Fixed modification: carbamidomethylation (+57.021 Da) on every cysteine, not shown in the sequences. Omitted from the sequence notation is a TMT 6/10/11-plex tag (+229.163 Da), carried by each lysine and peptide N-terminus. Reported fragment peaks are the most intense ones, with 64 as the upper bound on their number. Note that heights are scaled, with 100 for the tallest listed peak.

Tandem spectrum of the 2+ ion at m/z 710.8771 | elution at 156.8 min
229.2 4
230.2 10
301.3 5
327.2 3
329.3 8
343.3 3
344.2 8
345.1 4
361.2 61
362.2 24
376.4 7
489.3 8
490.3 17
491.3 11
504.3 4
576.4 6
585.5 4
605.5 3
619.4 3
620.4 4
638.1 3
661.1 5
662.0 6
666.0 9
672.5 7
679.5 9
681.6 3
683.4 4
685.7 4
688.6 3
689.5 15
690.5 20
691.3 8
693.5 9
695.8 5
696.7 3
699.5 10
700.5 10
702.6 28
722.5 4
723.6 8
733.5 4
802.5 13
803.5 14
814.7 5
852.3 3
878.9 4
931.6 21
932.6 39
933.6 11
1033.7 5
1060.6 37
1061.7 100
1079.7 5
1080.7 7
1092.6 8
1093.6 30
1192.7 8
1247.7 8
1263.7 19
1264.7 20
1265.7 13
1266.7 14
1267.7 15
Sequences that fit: {"VCSLLEEWR": "99%"}
Mods: only the fixed ones | Precursor mass error: +0.9 ppm | Matched intensity: 34% | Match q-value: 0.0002 | Residues whose order the peaks leave open: W8-R9
Fragment assignments: y2 at 361.2, y3 at 490.3, y4 at 619.4, y7 at 932.6, y8 at 1092.6, b1 at 329.3, b2 at 489.3, b3 at 576.4, b4 at 689.5, b5 at 802.5, b6 at 931.6, b7 at 1060.6, y2-H2O at 343.3, y2-NH3 at 344.2, a1 at 301.3, y7 13C at 933.6

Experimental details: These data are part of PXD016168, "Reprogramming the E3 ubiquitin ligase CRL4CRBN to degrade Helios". The material is from Homo sapiens. Experimental condition: run type: fraction series; strain: Jurkat; material: cells; health: T-cell acute lymphoblastic leukemia cell line; time: 4 hours; tmt channels: vehicle (DMSO) x3, ALV1 1 µM, ALV2 1 µM; fraction: 17. Proteins were digested with trypsin. Measured on Orbitrap Fusion Lumos (CID). Fragment m/z values are accurate only to about 0.5.